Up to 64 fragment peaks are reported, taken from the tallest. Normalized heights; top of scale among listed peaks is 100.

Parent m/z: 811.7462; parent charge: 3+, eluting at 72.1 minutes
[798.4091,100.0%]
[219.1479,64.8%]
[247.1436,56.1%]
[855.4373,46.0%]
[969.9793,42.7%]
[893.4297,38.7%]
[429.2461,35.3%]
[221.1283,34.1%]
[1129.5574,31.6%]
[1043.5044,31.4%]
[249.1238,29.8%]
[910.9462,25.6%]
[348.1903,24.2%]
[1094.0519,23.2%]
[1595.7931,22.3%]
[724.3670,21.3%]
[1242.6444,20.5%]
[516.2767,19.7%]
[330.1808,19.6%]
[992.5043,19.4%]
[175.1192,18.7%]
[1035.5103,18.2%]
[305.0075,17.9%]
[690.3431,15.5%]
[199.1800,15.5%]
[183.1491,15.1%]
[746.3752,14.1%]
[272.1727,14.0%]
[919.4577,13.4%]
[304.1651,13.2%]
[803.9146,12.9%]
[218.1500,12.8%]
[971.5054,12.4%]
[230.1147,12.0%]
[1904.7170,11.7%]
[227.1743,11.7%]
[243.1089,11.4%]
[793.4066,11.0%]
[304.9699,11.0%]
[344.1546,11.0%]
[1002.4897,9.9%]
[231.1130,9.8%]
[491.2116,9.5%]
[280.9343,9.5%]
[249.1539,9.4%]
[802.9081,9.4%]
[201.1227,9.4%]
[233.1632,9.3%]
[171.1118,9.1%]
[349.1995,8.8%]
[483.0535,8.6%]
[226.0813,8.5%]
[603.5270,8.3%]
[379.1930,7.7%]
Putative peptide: VFTFTQNPQQLHVFETSPNAK
Confidence: high, 99%
Could also be: nothing close
Chemical formula: C111H165N29O33
Calculated monoisotopic mass: 2432.2125 Da
Backbone bonds with an ion: 14 of 20
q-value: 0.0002
Precursor neutral mass: 2432.217 Da
Order not fixed by the main ion series: V1-F2, P8-Q10, E15-T16, P18-N19, A20-K21
Annotated peaks:
[798.4091,100.0%] = y14(2+)
[219.1479,64.8%] = a2
[247.1436,56.1%] = b2
[855.4373,46.0%] = y15(2+)
[969.9793,42.7%] = y17(2+)
[893.4297,38.7%] = y8
[429.2461,35.3%] = y4
[221.1283,34.1%] = int FT-28
[1129.5574,31.6%] = y10
[1043.5044,31.4%] = y18(2+)
[249.1238,29.8%] = int FT
[910.9462,25.6%] = y16-17(2+)
[348.1903,24.2%] = b3
[1094.0519,23.2%] = y19(2+)
[1595.7931,22.3%] = y14
[724.3670,21.3%] = b6
[1242.6444,20.5%] = y11
[516.2767,19.7%] = y5
[330.1808,19.6%] = b3-18
[992.5043,19.4%] = y9
[175.1192,18.7%] = none
[1035.5103,18.2%] = none
[305.0075,17.9%] = none
[690.3431,15.5%] = none
[199.1800,15.5%] = none
[183.1491,15.1%] = none
[746.3752,14.1%] = y7
[272.1727,14.0%] = none
[919.4577,13.4%] = y16(2+)
[304.1651,13.2%] = none
[803.9146,12.9%] = none
[218.1500,12.8%] = y2
[971.5054,12.4%] = none
[230.1147,12.0%] = int TQ
[1904.7170,11.7%] = none
[227.1743,11.7%] = none
[243.1089,11.4%] = int QN
[793.4066,11.0%] = none
[304.9699,11.0%] = none
[344.1546,11.0%] = int TQN
[1002.4897,9.9%] = none
[231.1130,9.8%] = int FT-18
[491.2116,9.5%] = none
[280.9343,9.5%] = none
[249.1539,9.4%] = none
[802.9081,9.4%] = none
[201.1227,9.4%] = y2-17
[233.1632,9.3%] = none
[171.1118,9.1%] = none
[349.1995,8.8%] = none
[483.0535,8.6%] = none
[226.0813,8.5%] = none
[603.5270,8.3%] = none
[379.1930,7.7%] = none

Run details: Protein digestion was performed with trypsin. Peptides were fragmented with HCD and the spectra were recorded on Q Exactive HF-X.